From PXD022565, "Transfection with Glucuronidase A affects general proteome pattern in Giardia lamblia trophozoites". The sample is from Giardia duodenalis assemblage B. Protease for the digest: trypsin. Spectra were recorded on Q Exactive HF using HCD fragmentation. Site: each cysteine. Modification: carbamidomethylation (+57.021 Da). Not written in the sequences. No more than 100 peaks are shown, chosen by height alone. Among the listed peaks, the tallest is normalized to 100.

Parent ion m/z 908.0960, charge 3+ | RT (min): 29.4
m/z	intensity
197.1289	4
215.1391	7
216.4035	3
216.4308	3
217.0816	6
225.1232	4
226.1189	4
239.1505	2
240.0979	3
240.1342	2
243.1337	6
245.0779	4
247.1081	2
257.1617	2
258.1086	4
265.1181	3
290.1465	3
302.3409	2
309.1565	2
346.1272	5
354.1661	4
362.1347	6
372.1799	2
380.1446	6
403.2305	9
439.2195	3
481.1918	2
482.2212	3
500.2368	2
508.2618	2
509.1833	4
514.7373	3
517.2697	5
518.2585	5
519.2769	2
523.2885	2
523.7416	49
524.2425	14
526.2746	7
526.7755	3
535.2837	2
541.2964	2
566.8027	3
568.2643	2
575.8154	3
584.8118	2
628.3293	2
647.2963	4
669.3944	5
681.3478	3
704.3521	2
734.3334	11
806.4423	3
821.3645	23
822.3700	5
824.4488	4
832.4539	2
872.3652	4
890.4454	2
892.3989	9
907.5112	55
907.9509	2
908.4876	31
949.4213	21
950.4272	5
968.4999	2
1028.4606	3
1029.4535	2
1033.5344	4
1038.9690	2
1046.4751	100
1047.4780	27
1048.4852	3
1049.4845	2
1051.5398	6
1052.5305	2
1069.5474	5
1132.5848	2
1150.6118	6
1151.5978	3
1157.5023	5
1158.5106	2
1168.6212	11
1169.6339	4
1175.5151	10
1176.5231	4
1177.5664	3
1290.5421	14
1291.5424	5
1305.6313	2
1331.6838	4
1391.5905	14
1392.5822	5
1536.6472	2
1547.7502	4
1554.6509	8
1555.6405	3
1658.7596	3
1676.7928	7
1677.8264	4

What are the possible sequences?
ELEQKPVGSTVYTDEPGASSEDLDR (very strong)

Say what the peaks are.
m/z 197.1289: internal PV
m/z 215.1391: a2
m/z 217.0816: internal TD
m/z 225.1232: b2-18
m/z 226.1189: internal PGA
m/z 240.0979: internal EQ-18
m/z 243.1337: b2
m/z 245.0779: internal DE
m/z 247.1081: internal YT-18
m/z 257.1617: internal QK
m/z 258.1086: internal EQ
m/z 265.1181: internal YT
m/z 290.1465: y2
m/z 346.1272: internal TDE
m/z 354.1661: b3-18
m/z 362.1347: internal YTD-18
m/z 372.1799: b3
m/z 380.1446: internal YTD
m/z 403.2305: y3
m/z 482.2212: b4-18
m/z 500.2368: b4
m/z 514.7373: y10-18^2
m/z 518.2585: y4
m/z 523.7416: y10^2
m/z 524.2425: y10^2 isotope
m/z 526.2746: b10-18^2
m/z 526.7755: b10-18^2 isotope
m/z 535.2837: b10^2
m/z 541.2964: internal PVGSTV
m/z 575.8154: b11-18^2
m/z 584.8118: b11^2
m/z 628.3293: b5
m/z 647.2963: y5
m/z 734.3334: y6
m/z 806.4423: b7-18
m/z 821.3645: y7
m/z 822.3700: y7 isotope
m/z 824.4488: b7
m/z 892.3989: y8
m/z 949.4213: y9
m/z 950.4272: y9 isotope
m/z 968.4999: b9
m/z 1028.4606: y10-18
m/z 1038.9690: y20-18^2
m/z 1046.4751: y10
m/z 1047.4780: y10 isotope
m/z 1048.4852: y10 2nd isotope
m/z 1049.4845: y10 3rd isotope
m/z 1051.5398: b10-18
m/z 1052.5305: b10-17
m/z 1069.5474: b10
m/z 1150.6118: b11-18
m/z 1151.5978: b11-17
m/z 1157.5023: y11-18
m/z 1158.5106: y11-18 isotope
m/z 1168.6212: b11
m/z 1169.6339: b11 isotope
m/z 1175.5151: y11
m/z 1176.5231: y11 isotope
m/z 1290.5421: y12
m/z 1291.5424: y12 isotope
m/z 1331.6838: b12
m/z 1391.5905: y13
m/z 1392.5822: y13 isotope
m/z 1536.6472: y14-18
m/z 1547.7502: b14
m/z 1554.6509: y14
m/z 1676.7928: b15

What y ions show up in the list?
y2, y3, y4, y5, y6, y7, y8, y9, y10, y11, y12, y13 and y14.

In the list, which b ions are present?
b2, b3, b4, b5, b7, b9, b10, b11, b12, b14 and b15.

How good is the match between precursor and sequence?
Taking 908.0945 as the calculated m/z, the error equals +1.6 ppm.